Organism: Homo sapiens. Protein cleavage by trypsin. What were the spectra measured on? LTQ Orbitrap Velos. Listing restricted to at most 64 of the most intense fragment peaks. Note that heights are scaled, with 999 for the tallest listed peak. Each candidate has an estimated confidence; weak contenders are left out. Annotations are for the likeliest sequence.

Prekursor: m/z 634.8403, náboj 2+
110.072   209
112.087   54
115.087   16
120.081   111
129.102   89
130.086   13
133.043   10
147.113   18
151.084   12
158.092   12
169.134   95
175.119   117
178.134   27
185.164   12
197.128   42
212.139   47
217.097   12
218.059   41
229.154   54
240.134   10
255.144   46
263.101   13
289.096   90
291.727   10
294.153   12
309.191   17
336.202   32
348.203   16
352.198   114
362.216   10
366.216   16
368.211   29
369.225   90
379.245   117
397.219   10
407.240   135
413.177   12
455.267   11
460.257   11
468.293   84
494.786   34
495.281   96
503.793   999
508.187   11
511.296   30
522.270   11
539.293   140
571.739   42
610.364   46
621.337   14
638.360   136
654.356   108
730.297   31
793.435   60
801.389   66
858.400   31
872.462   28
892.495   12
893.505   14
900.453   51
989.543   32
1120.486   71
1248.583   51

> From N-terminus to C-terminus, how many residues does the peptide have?
Residue count: 11.

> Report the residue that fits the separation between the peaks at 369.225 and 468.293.
They sit 99.068 apart, and that matches valine (V) (residue mass 99.068).

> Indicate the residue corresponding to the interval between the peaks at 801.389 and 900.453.
That is a gap of 99.064, so it matches valine (V) (residue mass 99.068).

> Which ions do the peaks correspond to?
503.79: y9(2+), 539.29: internal PVRGE, 638.36: internal PVRGEV, 175.12: y1, 352.20: y3-NH3, 120.08: immonium F, 654.36: y6, 495.28: y9-NH3(2+), 169.13: internal PV-CO, 369.23: y3, 468.29: y4, 801.39: b7, 793.44: y7-NH3, 112.09: immonium R-NH3, 900.45: b8, 255.14: y2-NH3, 197.13: internal PV, 494.79: y9-H2O(2+), 989.54: y9-NH3, 872.46: a8, 263.10: b2, 892.50: y8-NH3, 158.09: y1-NH3, 455.27: y8(2+), 397.22: y7-NH3(2+)

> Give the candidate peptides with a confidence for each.
FDPVRGEVPPR
ID confidence: very strong, 99%

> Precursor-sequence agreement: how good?
The calculated m/z comes out at 634.8409, for an error of -1.0 ppm.

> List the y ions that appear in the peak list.
y1, y3, y4, y6, y8 and y9.

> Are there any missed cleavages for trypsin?
Missed sites: 1, after R5.

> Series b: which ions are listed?
b2, b7 and b8.